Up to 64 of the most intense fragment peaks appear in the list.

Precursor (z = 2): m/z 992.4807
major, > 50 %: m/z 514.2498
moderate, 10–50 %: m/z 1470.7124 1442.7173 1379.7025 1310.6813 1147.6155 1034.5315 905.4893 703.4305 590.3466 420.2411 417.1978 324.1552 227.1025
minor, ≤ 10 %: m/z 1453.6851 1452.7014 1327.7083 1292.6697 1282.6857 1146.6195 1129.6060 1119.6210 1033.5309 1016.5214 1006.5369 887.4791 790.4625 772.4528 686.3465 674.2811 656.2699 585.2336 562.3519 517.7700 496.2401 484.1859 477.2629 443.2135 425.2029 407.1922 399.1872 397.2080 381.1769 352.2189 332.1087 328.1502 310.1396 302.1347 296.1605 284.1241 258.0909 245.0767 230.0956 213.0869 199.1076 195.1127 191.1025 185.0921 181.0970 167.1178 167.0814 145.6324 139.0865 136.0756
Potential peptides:
1. [TMTpro]-DGILSDEIYC[Carbamidomethyl]PPETA - 99%
Mass error: +0.0 ppm
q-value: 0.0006
From protein: Ezrin (Ezr, P26040)
Organism: Mus musculus
Measured neutral mass: 1982.947 Da
Order not fixed by the main ion series: P12-E13, T14-A15
Assignments:
m/z 191.1025: y_2
m/z 417.1978: y_4
m/z 514.2498: y_5
m/z 674.2811: y_6
m/z 420.2411: b_1
m/z 477.2629: b_2
m/z 590.3466: b_3
m/z 703.4305: b_4
m/z 790.4625: b_5
m/z 905.4893: b_6
m/z 1034.5315: b_7
m/z 1147.6155: b_8
m/z 1310.6813: b_9
m/z 1470.7124: b_10
m/z 302.1347: y_3-H2O
m/z 399.1872: y_4-H2O
m/z 496.2401: y_5-H2O
m/z 656.2699: y_6-H2O
m/z 772.4528: b_5-H2O
m/z 887.4791: b_6-H2O
m/z 1016.5214: b_7-H2O
m/z 1129.6060: b_8-H2O
m/z 1292.6697: b_9-H2O
m/z 1452.7014: b_10-H2O
m/z 562.3519: a_3
m/z 1006.5369: a_7
m/z 1119.6210: a_8
m/z 1282.6857: a_9
m/z 1442.7173: a_10
m/z 167.1178: int(PP-CO)
m/z 195.1127: int(PP)
m/z 199.1076: int(PE-CO)
m/z 227.1025: int(PE)
m/z 230.0956: int(C[Carbamidomethyl]P-CO)
m/z 245.0767: int(DE)
m/z 258.0909: int(C[Carbamidomethyl]P)
m/z 310.1396: int(PET-H2O)
m/z 324.1552: int(PPE)
m/z 328.1502: int(PET)
m/z 332.1087: int(SDE)
m/z 425.2029: int(PPET)
m/z 484.1859: int(C[Carbamidomethyl]PPE)
m/z 136.0756: Imm-Y

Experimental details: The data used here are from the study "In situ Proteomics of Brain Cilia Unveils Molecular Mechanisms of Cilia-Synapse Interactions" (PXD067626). This sample is of Mus musculus origin. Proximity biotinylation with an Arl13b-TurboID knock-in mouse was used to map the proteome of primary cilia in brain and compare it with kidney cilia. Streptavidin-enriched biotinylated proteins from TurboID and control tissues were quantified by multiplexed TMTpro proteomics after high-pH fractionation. The sample: extract: streptavidin-enriched biotinylated proteins; fraction: fraction 2. Enzymatic digestion was performed using trypsin. Peptide fragmentation: HCD.